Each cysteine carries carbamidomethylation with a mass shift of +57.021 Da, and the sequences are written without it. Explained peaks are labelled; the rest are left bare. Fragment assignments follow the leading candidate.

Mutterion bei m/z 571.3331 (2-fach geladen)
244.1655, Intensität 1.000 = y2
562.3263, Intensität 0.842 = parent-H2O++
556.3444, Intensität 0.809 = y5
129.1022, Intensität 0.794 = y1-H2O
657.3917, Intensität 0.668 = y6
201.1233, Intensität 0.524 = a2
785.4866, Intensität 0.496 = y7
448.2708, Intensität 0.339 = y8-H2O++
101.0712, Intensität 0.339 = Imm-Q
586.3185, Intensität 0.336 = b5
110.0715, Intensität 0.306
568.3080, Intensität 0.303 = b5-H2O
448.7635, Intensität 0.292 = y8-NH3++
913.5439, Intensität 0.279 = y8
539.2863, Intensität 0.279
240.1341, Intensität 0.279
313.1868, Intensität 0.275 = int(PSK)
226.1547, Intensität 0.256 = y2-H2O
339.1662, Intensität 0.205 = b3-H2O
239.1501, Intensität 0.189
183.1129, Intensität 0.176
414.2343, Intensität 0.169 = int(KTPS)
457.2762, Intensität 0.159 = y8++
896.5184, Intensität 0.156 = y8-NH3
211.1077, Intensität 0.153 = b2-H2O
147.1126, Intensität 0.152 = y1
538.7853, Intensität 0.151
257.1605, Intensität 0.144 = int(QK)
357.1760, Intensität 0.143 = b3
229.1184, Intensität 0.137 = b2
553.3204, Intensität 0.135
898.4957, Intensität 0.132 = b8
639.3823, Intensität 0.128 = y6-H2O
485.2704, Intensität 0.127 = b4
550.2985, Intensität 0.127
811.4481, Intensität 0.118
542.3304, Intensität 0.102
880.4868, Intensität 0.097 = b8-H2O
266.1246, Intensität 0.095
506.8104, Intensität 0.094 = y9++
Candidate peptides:
#1 EVQKTPSKPK - almost certain
Mods: none | Formula: C50H88N14O16 | Theoretical neutral mass: 1140.6503 Da | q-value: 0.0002

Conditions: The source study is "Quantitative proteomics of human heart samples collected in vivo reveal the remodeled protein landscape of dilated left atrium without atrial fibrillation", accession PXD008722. The sample was obtained from Homo sapiens. The proteins had been digested by trypsin. The fragmentation method was HCD, and the measurements were made on Q Exactive.